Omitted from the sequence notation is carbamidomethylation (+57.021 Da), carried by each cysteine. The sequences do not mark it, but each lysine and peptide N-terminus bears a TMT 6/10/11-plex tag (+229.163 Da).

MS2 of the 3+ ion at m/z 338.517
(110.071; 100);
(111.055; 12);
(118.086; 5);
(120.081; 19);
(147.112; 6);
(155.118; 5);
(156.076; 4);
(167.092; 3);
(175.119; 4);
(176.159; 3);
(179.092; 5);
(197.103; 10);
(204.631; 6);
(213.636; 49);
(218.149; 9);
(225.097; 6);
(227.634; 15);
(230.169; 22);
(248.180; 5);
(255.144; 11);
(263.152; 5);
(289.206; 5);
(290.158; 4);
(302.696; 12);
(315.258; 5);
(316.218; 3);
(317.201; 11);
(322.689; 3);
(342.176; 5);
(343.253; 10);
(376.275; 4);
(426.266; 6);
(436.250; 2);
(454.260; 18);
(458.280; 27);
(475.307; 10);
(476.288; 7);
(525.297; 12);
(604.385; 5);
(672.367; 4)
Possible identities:
1. SHAFSHV, very high
Monoisotopic mass: 1012.5293 Da | Intensity explained: 56% | Backbone bonds with an ion: 6 of 6 | Source protein: PDZ and LIM domain protein 7 (PDLIM7, Q9NR12) | Residues: 451-457 | Observed mass: 1012.529 Da | Stretches of unproven order: none
Interpreted peaks:
| m/z | ion |
|---|---|
| 110.071 | H immonium |
| 118.086 | y1 |
| 120.081 | F immonium |
| 197.103 | SH-CO internal |
| 225.097 | SH internal |
| 227.634 | b2++ |
| 230.169 | cleaved tag |
| 255.144 | y2 |
| 263.152 | b3++ |
| 289.206 | a1 |
| 317.201 | b1 |
| 342.176 | y3 |
| 426.266 | a2 |
| 436.250 | b2-H2O |
| 454.260 | b2 |
| 525.297 | b3 |
| 672.367 | b4 |

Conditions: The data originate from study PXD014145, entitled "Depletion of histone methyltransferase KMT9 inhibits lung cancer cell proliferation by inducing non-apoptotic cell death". Organism of origin: Homo sapiens. Recorded for this sample: strain: A549; material: cells; time: 3 days after transfection; medium: DMEM with 10% fetal calf serum; mixed conditions: siControl and siKMT9alpha knock-down, 4 replicates each. Protein digestion was performed with trypsin. Instrument: Q Exactive (fragmentation by HCD).